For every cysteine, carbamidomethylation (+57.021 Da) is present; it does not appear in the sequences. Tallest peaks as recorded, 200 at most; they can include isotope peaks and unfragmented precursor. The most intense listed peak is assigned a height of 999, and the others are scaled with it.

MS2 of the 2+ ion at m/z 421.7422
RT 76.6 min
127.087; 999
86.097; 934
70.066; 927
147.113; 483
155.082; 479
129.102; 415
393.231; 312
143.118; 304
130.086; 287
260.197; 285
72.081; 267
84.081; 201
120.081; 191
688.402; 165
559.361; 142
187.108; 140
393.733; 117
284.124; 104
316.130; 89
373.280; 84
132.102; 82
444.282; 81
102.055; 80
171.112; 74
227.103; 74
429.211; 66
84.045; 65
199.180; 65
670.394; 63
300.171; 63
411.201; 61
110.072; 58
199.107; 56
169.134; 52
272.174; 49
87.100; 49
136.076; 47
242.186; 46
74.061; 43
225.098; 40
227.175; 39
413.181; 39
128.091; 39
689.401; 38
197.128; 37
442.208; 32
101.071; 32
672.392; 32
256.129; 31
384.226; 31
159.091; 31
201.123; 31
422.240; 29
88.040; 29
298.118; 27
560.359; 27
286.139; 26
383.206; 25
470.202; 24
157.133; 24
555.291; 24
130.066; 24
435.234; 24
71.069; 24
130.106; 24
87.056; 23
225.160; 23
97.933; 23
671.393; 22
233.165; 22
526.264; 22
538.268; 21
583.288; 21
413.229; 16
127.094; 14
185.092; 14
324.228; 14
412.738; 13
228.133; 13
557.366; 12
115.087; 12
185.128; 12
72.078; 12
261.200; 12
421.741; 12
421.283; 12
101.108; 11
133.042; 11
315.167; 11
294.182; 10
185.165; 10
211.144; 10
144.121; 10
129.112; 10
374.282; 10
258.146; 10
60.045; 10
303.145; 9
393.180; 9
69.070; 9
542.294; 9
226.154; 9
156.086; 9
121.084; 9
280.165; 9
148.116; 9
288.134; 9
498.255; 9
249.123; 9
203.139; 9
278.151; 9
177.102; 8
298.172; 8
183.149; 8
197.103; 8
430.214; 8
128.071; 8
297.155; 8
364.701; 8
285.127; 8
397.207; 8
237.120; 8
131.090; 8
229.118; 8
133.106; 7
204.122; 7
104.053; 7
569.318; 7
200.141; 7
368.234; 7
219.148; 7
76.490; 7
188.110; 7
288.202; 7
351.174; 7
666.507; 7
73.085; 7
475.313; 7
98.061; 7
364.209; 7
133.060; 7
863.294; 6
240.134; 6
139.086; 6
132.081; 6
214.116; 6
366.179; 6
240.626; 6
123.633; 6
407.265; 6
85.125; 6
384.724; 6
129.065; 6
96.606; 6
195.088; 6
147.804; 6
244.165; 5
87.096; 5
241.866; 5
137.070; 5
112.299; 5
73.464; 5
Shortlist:
1) GPEWILK, 0.99
Theoretical neutral mass: 841.4698 Da | Precursor error: +0.1 ppm | Cleavages seen: 6 of 6 | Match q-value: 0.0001 | Measured neutral mass: 841.470 Da | Stretches of unproven order: none
Explained peaks: 147.113 y1+, 260.197 y2+, 373.280 y3+, 559.361 y4+, 688.402 y5+, 393.231 y6++, 155.082 b2+, 284.124 b3+, 470.202 b4+, 583.288 b5+, 129.102 y1-H2O+, 130.086 y1-NH3+, 242.186 y2-H2O+, 670.394 y5-H2O+, 384.226 y6-H2O++, 137.070 b2-H2O+, 127.087 a2+, 256.129 a3+, 442.208 a4+, 555.291 a5+, 412.738 parent-H2O++, 413.229 parent-NH3++, 421.741 parent++, 199.107 int PE-CO, 199.180 int IL-CO, 227.103 int PE, 227.175 int IL, 272.174 int WI-CO, 288.134 int EW-CO, 298.118 int EW-H2O, 300.171 int WI, 316.130 int EW, 411.201 int EWI-H2O, 413.181 int PEW, 429.211 int EWI, 526.264 int PEWI, 542.294 int EWIL, 70.066 imm P, 84.045 imm E-H2O, 84.081 imm K-NH3, 86.097 imm L/I, 101.108 imm K, 102.055 imm E, 159.091 imm W, 71.069 imm P M+1, 87.100 imm L/I M+1, 128.091 a2+ M+1, 131.090 y1-NH3+ M+1, 148.116 y1+ M+1, 156.086 b2+ M+1, 261.200 y2+ M+1, 285.127 b3+ M+1, 374.282 y3+ M+1, 384.724 y6-H2O++ M+1, 393.733 y6++ M+1, 430.214 int EWI M+1, 560.359 y4+ M+1, 671.393 y5-H2O+ M+1, 689.401 y5+ M+1

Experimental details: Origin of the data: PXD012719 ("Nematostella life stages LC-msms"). Organism: Nematostella vectensis. The enzyme used for digestion was trypsin. Fragmentation: HCD; instrument: Q Exactive.